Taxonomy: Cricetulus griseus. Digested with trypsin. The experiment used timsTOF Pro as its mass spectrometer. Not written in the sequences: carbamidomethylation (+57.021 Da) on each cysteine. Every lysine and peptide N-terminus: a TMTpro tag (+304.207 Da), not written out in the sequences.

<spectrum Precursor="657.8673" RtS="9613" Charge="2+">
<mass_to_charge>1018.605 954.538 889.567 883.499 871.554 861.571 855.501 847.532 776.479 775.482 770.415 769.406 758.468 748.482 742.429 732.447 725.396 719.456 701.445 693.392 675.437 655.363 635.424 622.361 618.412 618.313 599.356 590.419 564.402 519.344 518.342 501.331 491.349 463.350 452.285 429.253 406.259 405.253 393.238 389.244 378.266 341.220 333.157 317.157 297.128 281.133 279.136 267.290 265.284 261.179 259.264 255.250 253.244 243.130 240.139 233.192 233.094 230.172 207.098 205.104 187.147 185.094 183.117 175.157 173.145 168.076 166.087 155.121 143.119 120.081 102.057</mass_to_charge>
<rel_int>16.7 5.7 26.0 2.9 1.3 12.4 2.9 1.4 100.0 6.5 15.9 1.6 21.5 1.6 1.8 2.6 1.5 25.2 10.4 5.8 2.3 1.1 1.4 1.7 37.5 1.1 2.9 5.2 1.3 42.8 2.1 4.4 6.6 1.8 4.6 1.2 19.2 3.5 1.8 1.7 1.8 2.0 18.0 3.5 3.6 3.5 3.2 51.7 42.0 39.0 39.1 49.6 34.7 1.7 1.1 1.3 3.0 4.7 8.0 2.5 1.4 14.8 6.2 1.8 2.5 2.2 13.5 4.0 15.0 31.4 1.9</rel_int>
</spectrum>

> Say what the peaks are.
166.087 = y1; 297.128 = y2; 406.259 = b1; 519.344 = b2; 618.412 = b3; 719.456 = b4; 776.479 = b5; 889.567 = b6; 1018.605 = b7; 501.331 = b2-H2O; 701.445 = b4-H2O; 758.468 = b5-H2O; 871.554 = b6-H2O; 378.266 = a1; 491.349 = a2; 590.419 = a3; 748.482 = a5; 861.571 = a6; 120.081 = immonium F

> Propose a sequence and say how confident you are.
TIVTGIEMF (high)

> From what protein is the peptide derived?
Elongation factor Tu (H671_3g10221, A0A061IAR7), residues 307 to 315; the same sequence is also encoded elsewhere (other genes: 1).